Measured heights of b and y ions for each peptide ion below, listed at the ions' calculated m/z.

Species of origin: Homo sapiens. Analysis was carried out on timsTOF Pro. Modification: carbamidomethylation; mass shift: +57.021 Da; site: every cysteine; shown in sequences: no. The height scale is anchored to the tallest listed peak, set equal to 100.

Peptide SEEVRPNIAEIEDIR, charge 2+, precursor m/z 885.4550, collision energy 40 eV
(288.203, 100%) [y2]
(346.124, 59%) [b3]
(403.230, 27%) [y3]
(601.294, 47%) [b5]
(645.357, 47%) [y5]
(774.399, 46%) [y6]
(812.390, 46%) [b7]
(1072.563, 9%) [y9]
(1125.553, 34%) [b10]
(1169.616, 20%) [y10]
(1482.707, 28%) [b13]

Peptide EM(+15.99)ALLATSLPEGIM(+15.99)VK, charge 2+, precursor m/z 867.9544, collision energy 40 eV
(277.085, 54%) [b2]
(348.122, 48%) [b3]
(461.206, 100%) [b4]
(563.322, 59%) [y5]
(574.291, 55%) [b5]
(645.328, 58%) [b6]
(692.365, 22%) [y6]
(746.375, 62%) [b7]
(789.417, 61%) [y7]
(902.502, 54%) [y8]
(989.534, 46%) [y9]
(1090.581, 41%) [y10]
(1161.618, 41%) [y11]
(1387.786, 20%) [y13]

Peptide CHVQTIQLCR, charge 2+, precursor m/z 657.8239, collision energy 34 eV
(298.097, 100%) [b2]
(335.150, 29%) [y2]
(397.165, 77%) [b3]
(448.234, 28%) [y3]
(525.224, 81%) [b4]
(576.292, 35%) [y4]
(626.271, 12%) [b5]
(689.376, 62%) [y5]
(739.356, 6%) [b6]
(790.424, 67%) [y6]
(867.414, 13%) [b7]
(918.483, 71%) [y7]
(980.498, 5%) [b8]
(1017.551, 35%) [y8]

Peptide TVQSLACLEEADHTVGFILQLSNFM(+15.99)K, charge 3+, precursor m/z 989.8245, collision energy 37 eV
(329.182, 59%) [b3]
(416.214, 84%) [b4]
(441.217, 14%) [y3]
(442.221, 95%) [y7++]
(529.298, 52%) [b5]
(555.260, 66%) [y4]
(555.305, 72%) [y9++]
(600.335, 54%) [b6]
(642.292, 79%) [y5]
(755.376, 74%) [y6]
(778.357, 100%) [b14++]
(827.891, 63%) [b15++]
(856.401, 46%) [b16++]
(883.434, 63%) [y7]
(883.451, 25%) [y15++]
(929.936, 62%) [b17++]
(996.518, 49%) [y8]
(1002.492, 52%) [b9]
(1043.020, 56%) [b19++]
(1109.602, 57%) [y9]
(1184.569, 62%) [y20++]
(1220.088, 54%) [y21++]
(1276.630, 69%) [y22++]
(1320.146, 46%) [y23++]
(1384.175, 39%) [y24++]

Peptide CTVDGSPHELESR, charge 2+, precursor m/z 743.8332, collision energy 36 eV
(361.154, 100%) [b3]
(391.194, 9%) [y3]
(476.181, 9%) [b4]
(504.278, 65%) [y4]
(620.234, 41%) [b6]
(633.320, 31%) [y5]
(770.379, 24%) [y6]
(867.432, 48%) [y7]
(954.464, 30%) [y8]
(983.389, 40%) [b9]
(1011.485, 40%) [y9]
(1096.473, 29%) [b10]
(1126.512, 65%) [y10]
(1225.581, 68%) [y11]

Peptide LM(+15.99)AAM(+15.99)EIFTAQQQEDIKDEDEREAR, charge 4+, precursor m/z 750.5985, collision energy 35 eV
(330.675, 100%) [y5++]
(332.164, 40%) [b3]
(375.199, 31%) [y3]
(531.300, 34%) [y4]
(630.813, 45%) [y10++]
(679.279, 7%) [b6]
(688.326, 64%) [y11++]
(752.847, 28%) [y12++]
(792.363, 38%) [b7]
(816.877, 20%) [y13++]
(880.906, 35%) [y14++]
(944.935, 39%) [y15++]
(980.454, 49%) [y16++]
(1030.978, 37%) [y17++]
(1104.512, 47%) [y18++]
(1161.054, 18%) [y19++]
(1225.575, 34%) [y20++]

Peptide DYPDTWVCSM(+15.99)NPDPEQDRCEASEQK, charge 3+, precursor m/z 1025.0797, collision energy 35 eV
(275.171, 44%) [y2]
(279.098, 60%) [b2]
(376.150, 62%) [b3]
(404.214, 32%) [y3]
(491.177, 36%) [b4]
(491.246, 26%) [y4]
(504.232, 70%) [y8++]
(592.225, 62%) [b5]
(625.775, 60%) [y10++]
(691.326, 20%) [y6]
(738.823, 100%) [y12++]
(778.304, 77%) [b6]
(844.863, 74%) [y14++]
(877.373, 68%) [b7]
(901.884, 41%) [y15++]
(975.402, 22%) [y16++]
(1018.918, 47%) [y17++]
(1037.403, 12%) [b8]
(1098.933, 43%) [y18++]
(1148.467, 40%) [y19++]
(1241.507, 40%) [y20++]
(1292.031, 45%) [y21++]
(1349.544, 56%) [y22++]
(1385.514, 24%) [b11]
(1398.071, 39%) [y23++]
(1476.638, 34%) [y12]

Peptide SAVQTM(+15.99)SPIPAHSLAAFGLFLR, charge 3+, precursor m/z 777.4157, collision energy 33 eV
(258.145, 69%) [b3]
(386.203, 51%) [b4]
(435.271, 41%) [y3]
(487.251, 16%) [b5]
(605.377, 20%) [y5]
(616.351, 58%) [y11++]
(618.806, 41%) [b12++]
(634.286, 46%) [b6]
(662.322, 20%) [b13++]
(700.396, 41%) [y13++]
(721.319, 22%) [b7]
(752.445, 55%) [y6]
(756.938, 43%) [y14++]
(805.464, 78%) [y15++]
(818.371, 8%) [b8]
(823.482, 35%) [y7]
(848.980, 100%) [y16++]
(894.520, 28%) [y8]
(922.498, 84%) [y17++]
(931.455, 60%) [b9]
(973.022, 37%) [y18++]
(1007.604, 44%) [y9]
(1022.022, 46%) [b20++]
(1028.508, 20%) [b10]
(1037.051, 68%) [y19++]
(1086.585, 53%) [y20++]
(1094.636, 22%) [y10]
(1236.604, 9%) [b12]

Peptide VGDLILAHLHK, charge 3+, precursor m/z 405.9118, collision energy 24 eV
(272.124, 29%) [b3]
(284.172, 42%) [y2]
(397.256, 36%) [y3]
(416.264, 68%) [y7++]
(498.292, 34%) [b5]
(530.319, 47%) [y9++]
(534.315, 48%) [y4]
(535.311, 51%) [b10++]
(558.830, 68%) [y10++]
(605.352, 100%) [y5]
(718.436, 64%) [y6]
(831.520, 38%) [y7]
(944.604, 51%) [y8]

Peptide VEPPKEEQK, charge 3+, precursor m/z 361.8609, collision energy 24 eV
(275.171, 51%) [y2]
(331.179, 74%) [y5++]
(379.706, 57%) [y6++]
(404.214, 45%) [y3]
(428.232, 71%) [y7++]
(533.257, 61%) [y4]
(661.352, 23%) [y5]
(758.404, 100%) [y6]

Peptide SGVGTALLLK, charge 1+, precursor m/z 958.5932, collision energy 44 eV
(260.197, 46%) [y2]
(373.281, 63%) [y3]
(473.235, 10%) [b6]
(486.365, 44%) [y4]
(557.402, 39%) [y5]
(586.320, 67%) [b7]
(658.450, 32%) [y6]
(699.404, 76%) [b8]
(715.471, 35%) [y7]
(812.488, 100%) [b9]
(871.561, 37%) [y9]

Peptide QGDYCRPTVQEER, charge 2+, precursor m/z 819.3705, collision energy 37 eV
(304.162, 94%) [y2]
(561.263, 48%) [y4]
(780.309, 100%) [b6]
(858.432, 48%) [y7]
(978.410, 77%) [b8]
(1077.478, 46%) [b9]
(1334.579, 52%) [b11]

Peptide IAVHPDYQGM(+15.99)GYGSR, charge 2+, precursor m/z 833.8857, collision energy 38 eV
(421.256, 52%) [b4]
(518.309, 100%) [b5]
(633.336, 46%) [b6]
(1128.514, 46%) [b10]
(1246.516, 58%) [y11]